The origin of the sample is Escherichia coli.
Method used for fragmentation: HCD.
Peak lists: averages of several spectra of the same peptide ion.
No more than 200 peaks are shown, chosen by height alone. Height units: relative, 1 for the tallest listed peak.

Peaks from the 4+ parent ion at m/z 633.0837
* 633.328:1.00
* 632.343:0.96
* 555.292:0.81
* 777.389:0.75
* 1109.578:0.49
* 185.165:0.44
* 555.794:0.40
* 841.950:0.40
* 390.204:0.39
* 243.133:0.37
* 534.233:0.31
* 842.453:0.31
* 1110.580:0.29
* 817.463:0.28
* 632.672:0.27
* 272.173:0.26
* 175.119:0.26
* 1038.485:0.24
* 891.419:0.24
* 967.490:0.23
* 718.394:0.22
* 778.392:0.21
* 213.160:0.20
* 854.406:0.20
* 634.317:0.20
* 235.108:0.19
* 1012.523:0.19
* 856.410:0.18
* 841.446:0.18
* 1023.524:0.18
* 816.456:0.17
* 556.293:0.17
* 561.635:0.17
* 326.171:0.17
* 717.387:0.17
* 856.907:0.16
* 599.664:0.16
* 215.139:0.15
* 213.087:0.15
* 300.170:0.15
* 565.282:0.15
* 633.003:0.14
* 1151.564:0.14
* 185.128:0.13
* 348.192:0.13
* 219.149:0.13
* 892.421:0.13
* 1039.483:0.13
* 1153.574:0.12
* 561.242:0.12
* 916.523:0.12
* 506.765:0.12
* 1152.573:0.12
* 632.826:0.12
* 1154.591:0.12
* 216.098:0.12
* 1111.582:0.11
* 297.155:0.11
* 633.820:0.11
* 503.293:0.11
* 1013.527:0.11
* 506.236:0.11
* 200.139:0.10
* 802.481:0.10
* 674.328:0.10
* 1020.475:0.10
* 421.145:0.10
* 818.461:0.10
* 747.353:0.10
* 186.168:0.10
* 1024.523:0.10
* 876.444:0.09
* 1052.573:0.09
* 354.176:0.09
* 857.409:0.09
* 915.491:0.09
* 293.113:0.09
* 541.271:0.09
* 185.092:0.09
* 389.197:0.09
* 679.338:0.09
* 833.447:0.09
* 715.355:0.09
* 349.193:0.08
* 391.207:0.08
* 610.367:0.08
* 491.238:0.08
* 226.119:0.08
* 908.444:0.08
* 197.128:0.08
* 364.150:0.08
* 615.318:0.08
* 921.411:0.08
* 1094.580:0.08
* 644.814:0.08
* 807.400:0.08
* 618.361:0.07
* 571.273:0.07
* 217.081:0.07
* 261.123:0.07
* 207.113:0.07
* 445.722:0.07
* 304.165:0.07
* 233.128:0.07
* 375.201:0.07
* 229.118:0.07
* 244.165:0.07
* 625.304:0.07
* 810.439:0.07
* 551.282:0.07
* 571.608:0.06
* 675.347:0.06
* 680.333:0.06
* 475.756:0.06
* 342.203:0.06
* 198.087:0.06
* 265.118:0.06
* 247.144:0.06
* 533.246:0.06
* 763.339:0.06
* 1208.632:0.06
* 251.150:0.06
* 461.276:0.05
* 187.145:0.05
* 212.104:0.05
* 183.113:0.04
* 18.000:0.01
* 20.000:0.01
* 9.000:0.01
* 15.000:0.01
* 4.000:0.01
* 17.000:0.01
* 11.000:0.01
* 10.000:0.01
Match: DPLPGAQQTVNTVVPPSLSAHC[+57.0215]LK, probability 0.90
Calculated monoisotopic mass: 2528.3057 Da
Cleavages seen: 9 of 23
Source protein: Magnesium-transporting ATPase, P-type 1 (mgtA, P0ABB8)
Position in protein: 21-44
Organism: Escherichia coli
Stretches of unproven order: D1-P2, P4-A6, V10-V14, P16-L18, S19-K24
Interpreted peaks:
715.355	y6
1012.523	y9 +PSL
506.765	y9++
1109.578	y10 +P
555.292	y10++
213.087	b2 +DP
326.171	b3 +L
551.282	b6 +PGA
679.338	b7 +Q
807.400	b8 +Q
908.444	b9 +T
891.419	b9-NH3
185.092	a2
226.119	int(PGA)
354.176	int(PGAQ)
555.794	y10++ M+1
556.293	y10++ M+2
680.333	b7 M+1
892.421	b9-NH3 M+1
1013.527	y9 M+1
1110.580	y10 M+1
1111.582	y10 M+2